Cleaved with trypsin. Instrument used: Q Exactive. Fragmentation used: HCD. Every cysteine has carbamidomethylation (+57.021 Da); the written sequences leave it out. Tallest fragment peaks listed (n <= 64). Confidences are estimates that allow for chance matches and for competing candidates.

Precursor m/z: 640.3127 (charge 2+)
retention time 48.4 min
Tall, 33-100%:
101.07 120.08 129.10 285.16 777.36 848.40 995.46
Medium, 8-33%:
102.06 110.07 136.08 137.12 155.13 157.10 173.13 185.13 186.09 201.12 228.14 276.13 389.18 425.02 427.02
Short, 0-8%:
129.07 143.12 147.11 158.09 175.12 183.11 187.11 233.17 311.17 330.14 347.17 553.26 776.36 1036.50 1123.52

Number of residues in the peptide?
Its length is 11 residues.

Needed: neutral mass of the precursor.
Applying (m/z − 1.00728) × 2 yields 1278.611 Da.

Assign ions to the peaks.
y(1): 185.13
y(6): 777.36
y(6) 2+: 389.18
y(7): 848.40
y(8): 995.46
y(9): 1123.52
b(2): 157.10
b(3): 285.16
y(9)-H2O 2+: 553.26
a(2): 129.10
internal-VQ: 228.14
internal-QF: 276.13
internal-QFA: 347.17
imm(Q): 101.07
imm(F): 120.08

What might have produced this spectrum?
GVQFAPFSTCR[Label:13C(6)15N(4)]
Match confidence: confident
Also possible: none

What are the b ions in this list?
b2 and b3.

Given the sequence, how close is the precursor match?
With a calculated m/z of 640.3100, the error comes to +4.2 ppm.